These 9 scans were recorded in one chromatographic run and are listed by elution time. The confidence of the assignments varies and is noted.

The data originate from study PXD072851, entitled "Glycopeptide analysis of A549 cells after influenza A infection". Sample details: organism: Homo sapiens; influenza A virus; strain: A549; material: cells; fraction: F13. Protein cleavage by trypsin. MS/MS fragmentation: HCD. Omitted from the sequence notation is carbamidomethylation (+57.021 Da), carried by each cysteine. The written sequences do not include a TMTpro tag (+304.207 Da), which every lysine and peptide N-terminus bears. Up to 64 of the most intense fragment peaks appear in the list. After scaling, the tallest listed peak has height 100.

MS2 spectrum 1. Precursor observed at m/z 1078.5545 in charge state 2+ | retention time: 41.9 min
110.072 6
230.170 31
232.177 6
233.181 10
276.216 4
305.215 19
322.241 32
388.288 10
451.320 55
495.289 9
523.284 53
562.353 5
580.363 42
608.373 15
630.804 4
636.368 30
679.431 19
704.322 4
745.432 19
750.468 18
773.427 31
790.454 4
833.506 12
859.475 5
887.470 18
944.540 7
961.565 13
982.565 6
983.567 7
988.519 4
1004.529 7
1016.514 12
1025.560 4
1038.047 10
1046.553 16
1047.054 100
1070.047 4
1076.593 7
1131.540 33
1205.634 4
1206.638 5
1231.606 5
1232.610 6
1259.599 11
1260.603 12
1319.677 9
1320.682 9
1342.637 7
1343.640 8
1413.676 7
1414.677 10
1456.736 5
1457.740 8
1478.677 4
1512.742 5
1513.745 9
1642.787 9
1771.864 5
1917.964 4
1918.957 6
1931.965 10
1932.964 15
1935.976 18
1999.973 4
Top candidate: W(+31.99)LHNEDQM(+15.99)AVEK 90%
Monoisotopic mass: 2155.0865 Da
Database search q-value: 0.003
Marked peaks: imm. H at 110.072; intact tag at 305.215; y1+ at 451.320; a1+ at 495.289; b1+ at 523.284; y2-H2O+ at 562.353; y2+ at 580.363; a2+ at 608.373; b2+ at 636.368; y3+ at 679.431; a3+ at 745.432; y4+ at 750.468; b3+ at 773.427; y5-CH4SO+ at 833.506; a4+ at 859.475; b4+ at 887.470; y6-CH4SO+ at 961.565; a5+ at 988.519; b5+ at 1016.514; y6+ at 1025.560; precursor-CH4SO++ at 1046.553; precursor-NH3++ at 1070.047; y7-CH4SO+ at 1076.593; b6+ at 1131.540; y8-CH4SO+ at 1205.634; y8-CH4SO+ M+1 at 1206.638; a7+ at 1231.606; a7+ M+1 at 1232.610; b7+ at 1259.599; b7+ M+1 at 1260.603; y9-CH4SO+ at 1319.677; y9-CH4SO+ M+1 at 1320.682; b8-CH4SO+ at 1342.637; b8-CH4SO+ M+1 at 1343.640; b9-CH4SO+ at 1413.676; b9-CH4SO+ M+1 at 1414.677; y10-CH4SO+ at 1456.736; y10-CH4SO+ M+1 at 1457.740; b10-CH4SO+ at 1512.742; b10-CH4SO+ M+1 at 1513.745

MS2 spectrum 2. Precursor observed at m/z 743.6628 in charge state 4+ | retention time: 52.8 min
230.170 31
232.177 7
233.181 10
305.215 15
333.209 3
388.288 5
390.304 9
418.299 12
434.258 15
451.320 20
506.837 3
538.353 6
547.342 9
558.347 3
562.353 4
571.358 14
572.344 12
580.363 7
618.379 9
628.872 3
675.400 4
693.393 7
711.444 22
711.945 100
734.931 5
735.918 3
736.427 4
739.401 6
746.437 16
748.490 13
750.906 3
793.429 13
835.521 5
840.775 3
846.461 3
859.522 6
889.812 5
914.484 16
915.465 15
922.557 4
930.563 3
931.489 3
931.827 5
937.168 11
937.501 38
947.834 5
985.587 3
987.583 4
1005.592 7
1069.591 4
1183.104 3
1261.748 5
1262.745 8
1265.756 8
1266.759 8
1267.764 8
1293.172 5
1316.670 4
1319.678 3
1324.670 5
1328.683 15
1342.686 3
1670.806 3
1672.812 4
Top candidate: ELAQIAGRPTEDEDEKEK selected as M+1 99%
Monoisotopic mass: 2969.6127 Da
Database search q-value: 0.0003
Marked peaks: intact tag at 305.215; b1+ at 434.258; y1+ at 451.320; y3++ at 506.837; b2+ at 547.342; y2-H2O+ at 562.353; y4++ at 571.358; b8++ at 572.344; y2+ at 580.363; b3+ at 618.379; y5++ at 628.872; y6++ at 693.393; b11++ at 735.918; b4+ at 746.437; y7++ at 750.906; b12++ at 793.429; b17+++ at 840.775; y17+++ at 846.461; b5+ at 859.522; y10++ at 914.484; b14++ at 915.465; b6+ at 930.563; b7+ at 987.583

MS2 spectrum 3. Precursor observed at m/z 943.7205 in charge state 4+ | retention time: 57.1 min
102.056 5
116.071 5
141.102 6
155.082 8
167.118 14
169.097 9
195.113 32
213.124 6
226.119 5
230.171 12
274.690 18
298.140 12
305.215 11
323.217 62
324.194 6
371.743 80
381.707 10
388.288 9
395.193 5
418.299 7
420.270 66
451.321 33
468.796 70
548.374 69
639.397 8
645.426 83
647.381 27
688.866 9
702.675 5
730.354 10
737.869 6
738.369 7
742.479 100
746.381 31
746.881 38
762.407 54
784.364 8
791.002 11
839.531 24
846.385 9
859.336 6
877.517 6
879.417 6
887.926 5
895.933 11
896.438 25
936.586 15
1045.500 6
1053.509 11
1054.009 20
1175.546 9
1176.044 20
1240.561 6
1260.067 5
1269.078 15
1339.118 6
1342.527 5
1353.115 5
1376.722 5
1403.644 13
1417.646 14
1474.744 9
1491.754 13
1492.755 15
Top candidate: RADDFPVRDDPSDVTDEDEGPAEPPPPPK selected as M+3 90%
Monoisotopic mass: 3767.8412 Da
Marked peaks: imm. E at 102.056; int. PA-CO at 141.102; int. GP at 155.082; int. PP-CO at 167.118; int. PA at 169.097; int. PP at 195.113; int. GPA at 226.119; y2++ at 274.690; int. PAE at 298.140; intact tag at 305.215; y3++ at 323.217; b3++ at 324.194; y4++ at 371.743; b4++ at 381.707; int. PAEP at 395.193; y5++ at 420.270; y1+ at 451.321; y6++ at 468.796; y2+ at 548.374; y3+ at 645.426; b3+ at 647.381; b9++ at 688.866; b16+++ at 702.675; b10-NH3++ at 737.869; b10-NH3++ M+1 at 738.369; y4+ at 742.479; b10++ at 746.381; b10++ M+1 at 746.881; b4+ at 762.407; y5+ at 839.531; b13++ at 895.933; b13++ M+1 at 896.438; y6+ at 936.586; b16++ at 1053.509; b16++ M+1 at 1054.009; b18++ at 1175.546; b18++ M+1 at 1176.044; b20-NH3++ at 1260.067; b9+ at 1376.722; b10+ at 1491.754; b10+ M+1 at 1492.755

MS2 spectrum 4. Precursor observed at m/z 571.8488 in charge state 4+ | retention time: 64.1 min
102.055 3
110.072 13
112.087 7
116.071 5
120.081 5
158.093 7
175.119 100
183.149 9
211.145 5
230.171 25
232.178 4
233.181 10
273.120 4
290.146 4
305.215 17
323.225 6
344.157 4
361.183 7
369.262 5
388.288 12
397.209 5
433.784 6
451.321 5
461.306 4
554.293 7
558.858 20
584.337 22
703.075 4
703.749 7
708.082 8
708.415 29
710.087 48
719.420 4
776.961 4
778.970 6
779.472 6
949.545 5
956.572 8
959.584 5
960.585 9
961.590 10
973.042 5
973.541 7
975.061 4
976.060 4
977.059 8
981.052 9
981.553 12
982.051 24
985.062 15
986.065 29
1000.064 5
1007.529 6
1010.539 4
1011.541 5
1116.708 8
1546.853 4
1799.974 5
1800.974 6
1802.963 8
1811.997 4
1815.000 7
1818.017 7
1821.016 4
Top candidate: KEWDLKPIADR selected as M+1 99%
Monoisotopic mass: 2282.3568 Da
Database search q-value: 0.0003
Marked peaks: imm. E at 102.055; imm. R-NH3 at 112.087; y1-NH3+ at 158.093; y1+ at 175.119; y2-NH3+ at 273.120; y2+ at 290.146; intact tag at 305.215; y3-NH3+ at 344.157; y3+ at 361.183; b1++ at 369.262; int. PIAD at 397.209; b2++ at 433.784; y5-NH3+ at 554.293; y7++ at 558.858; b4++ at 584.337; y7+ at 1116.708; y10+ at 1546.853

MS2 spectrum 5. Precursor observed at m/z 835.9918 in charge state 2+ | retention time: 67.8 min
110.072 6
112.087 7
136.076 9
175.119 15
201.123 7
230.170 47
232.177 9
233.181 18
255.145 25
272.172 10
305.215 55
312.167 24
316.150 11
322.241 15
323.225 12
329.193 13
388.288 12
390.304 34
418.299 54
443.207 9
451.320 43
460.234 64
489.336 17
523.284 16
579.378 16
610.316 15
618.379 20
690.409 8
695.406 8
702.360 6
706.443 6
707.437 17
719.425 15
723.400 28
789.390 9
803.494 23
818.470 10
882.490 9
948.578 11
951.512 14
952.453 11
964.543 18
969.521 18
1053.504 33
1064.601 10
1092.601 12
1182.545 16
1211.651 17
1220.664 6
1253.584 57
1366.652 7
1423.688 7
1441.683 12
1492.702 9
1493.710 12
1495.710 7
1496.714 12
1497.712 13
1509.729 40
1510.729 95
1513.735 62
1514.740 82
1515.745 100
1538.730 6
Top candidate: W(+31.99)SLLQQQK 40%; another sequence or form 60%
Marked peaks: intact tag at 305.215; y1+ at 451.320; b1+ at 523.284; y2+ at 579.378; b2+ at 610.316; y3-NH3+ at 690.409; a3+ at 695.406; y3+ at 707.437; b3+ at 723.400; b4-H2O+ at 818.470; y5+ at 948.578; b5+ at 964.543; a6+ at 1064.601; b6+ at 1092.601; b7+ at 1220.664

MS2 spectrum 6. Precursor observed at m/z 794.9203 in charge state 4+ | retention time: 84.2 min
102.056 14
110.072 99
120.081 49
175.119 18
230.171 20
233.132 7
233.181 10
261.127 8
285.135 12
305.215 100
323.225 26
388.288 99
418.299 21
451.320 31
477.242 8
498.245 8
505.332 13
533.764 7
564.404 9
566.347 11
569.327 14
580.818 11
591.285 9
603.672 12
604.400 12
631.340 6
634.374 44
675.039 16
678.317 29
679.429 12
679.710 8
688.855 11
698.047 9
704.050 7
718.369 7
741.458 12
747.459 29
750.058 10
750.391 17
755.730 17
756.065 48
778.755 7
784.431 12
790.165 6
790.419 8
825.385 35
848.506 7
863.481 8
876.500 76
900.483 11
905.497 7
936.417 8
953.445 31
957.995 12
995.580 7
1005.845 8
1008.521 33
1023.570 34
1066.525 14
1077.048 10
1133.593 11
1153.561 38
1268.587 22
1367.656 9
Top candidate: ISELEFHTDKVDSIQFSNTSNR selected as M+1 99%
Monoisotopic mass: 3174.6443 Da
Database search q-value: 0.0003
Marked peaks: imm. E at 102.056; imm. H at 110.072; imm. F at 120.081; y1+ at 175.119; int. FH at 285.135; intact tag at 305.215; b1+ at 418.299; y4+ at 477.242; b2+ at 505.332; y9++ at 533.764; b7++ at 580.818; y5+ at 591.285; b10+++ at 603.672; b8++ at 631.340; b3+ at 634.374; b12+++ at 675.039; y6+ at 678.317; b9++ at 688.855; b13+++ at 704.050; y16+++ at 718.369; b4+ at 747.459; b15+++ at 784.431; precursor-H2O++++ at 790.165; precursor-NH3++++ at 790.419; y7+ at 825.385; a5+ at 848.506; b5+ at 876.500; y13++ at 900.483; y8-NH3+ at 936.417; y8+ at 953.445; y14++ at 957.995; a6+ at 995.580; y15++ at 1008.521; b6+ at 1023.570; y9+ at 1066.525; y16++ at 1077.048; y10+ at 1153.561; y11+ at 1268.587; y12+ at 1367.656

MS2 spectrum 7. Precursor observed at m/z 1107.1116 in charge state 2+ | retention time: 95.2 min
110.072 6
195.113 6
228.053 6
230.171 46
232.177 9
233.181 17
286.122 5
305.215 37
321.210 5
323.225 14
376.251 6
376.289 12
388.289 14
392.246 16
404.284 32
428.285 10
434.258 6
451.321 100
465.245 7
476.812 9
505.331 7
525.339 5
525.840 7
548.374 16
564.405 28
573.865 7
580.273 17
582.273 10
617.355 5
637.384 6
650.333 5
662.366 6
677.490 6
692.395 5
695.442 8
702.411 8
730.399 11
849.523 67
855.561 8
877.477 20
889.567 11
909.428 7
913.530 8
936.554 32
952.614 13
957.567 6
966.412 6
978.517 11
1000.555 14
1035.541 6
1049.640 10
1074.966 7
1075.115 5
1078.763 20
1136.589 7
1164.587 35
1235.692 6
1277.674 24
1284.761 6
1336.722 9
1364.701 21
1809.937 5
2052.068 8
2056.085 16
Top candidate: VTN(-17.03)GAFTGEISPGMIK 70%; another sequence or form 30%
Marked peaks: int. PGM at 286.122; intact tag at 305.215; a1+ at 376.289; b1+ at 404.284; y1+ at 451.321; b2+ at 505.331; y2+ at 564.405; y3+ at 695.442; a5+ at 702.411; b5+ at 730.399; y5+ at 849.523; b6+ at 877.477; y6+ at 936.554; b7+ at 978.517; b8+ at 1035.541; y7+ at 1049.640; a9+ at 1136.589; b9+ at 1164.587; y9+ at 1235.692; b10+ at 1277.674; b11+ at 1364.701; y15+ at 1809.937

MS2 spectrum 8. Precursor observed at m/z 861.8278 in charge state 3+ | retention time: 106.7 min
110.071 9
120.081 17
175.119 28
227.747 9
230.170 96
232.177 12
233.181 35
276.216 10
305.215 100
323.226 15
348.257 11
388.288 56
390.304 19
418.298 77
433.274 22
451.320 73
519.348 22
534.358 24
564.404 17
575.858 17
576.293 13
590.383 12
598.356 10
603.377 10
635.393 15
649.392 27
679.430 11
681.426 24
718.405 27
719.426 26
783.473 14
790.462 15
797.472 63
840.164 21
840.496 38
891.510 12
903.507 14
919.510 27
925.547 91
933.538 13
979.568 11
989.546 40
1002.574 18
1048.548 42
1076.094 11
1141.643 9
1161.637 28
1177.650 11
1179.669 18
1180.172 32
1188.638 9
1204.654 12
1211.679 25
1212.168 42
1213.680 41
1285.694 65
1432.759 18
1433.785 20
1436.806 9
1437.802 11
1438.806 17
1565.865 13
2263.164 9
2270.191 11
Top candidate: LTAEAEELKPFFM(+15.99)K selected as M+1 99%
Monoisotopic mass: 2581.4647 Da
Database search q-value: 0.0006
Marked peaks: imm. F at 120.081; intact tag at 305.215; a1+ at 390.304; b1+ at 418.298; y1+ at 451.320; b2+ at 519.348; y2-CH4SO+ at 534.358; b3+ at 590.383; y2+ at 598.356; y3-CH4SO+ at 681.426; b4+ at 719.426; b5+ at 790.462; b9++ at 797.472; precursor-CH4SO+++ at 840.164; precursor-CH4SO+++ M+1 at 840.496; a6+ at 891.510; b6+ at 919.510; y5-CH4SO+ at 925.547; y5+ at 989.546; b7+ at 1048.548; b8+ at 1161.637

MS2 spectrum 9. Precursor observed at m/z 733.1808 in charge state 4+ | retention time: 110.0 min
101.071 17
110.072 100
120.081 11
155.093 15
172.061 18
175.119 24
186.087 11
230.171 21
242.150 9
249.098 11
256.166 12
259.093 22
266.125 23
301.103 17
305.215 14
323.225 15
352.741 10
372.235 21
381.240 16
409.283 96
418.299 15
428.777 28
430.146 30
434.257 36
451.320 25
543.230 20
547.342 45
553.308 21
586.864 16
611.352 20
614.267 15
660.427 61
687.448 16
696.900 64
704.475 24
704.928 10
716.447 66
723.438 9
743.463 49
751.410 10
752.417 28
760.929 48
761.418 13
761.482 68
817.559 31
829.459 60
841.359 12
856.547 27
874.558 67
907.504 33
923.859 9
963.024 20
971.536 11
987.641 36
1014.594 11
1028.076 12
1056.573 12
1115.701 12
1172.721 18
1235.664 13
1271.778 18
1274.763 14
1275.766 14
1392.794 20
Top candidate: EILTLLQGVHQGAGFQDIPKR selected as M+1 99%
Monoisotopic mass: 2927.6842 Da
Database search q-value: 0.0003
Marked peaks: imm. Q at 101.071; imm. H at 110.072; imm. F at 120.081; y1+ at 175.119; int. QG at 186.087; int. LQ at 242.150; int. HQ at 266.125; intact tag at 305.215; y3++ at 352.741; y4++ at 409.283; b1+ at 434.257; b2+ at 547.342; y12+++ at 553.308; b3+ at 660.427; y3-NH3+ at 687.448; y10++ at 696.900; y3+ at 704.475; b10++ at 704.928; b4-H2O+ at 743.463; y11-NH3++ at 752.417; y11++ at 760.929; y4+ at 817.559; y12++ at 829.459; b5-H2O+ at 856.547; b5+ at 874.558; y14++ at 907.504; y15-NH3++ at 963.024; y15++ at 971.536; b6+ at 987.641; y16++ at 1028.076; b17++ at 1056.573; b7+ at 1115.701; b8+ at 1172.721; y10+ at 1392.794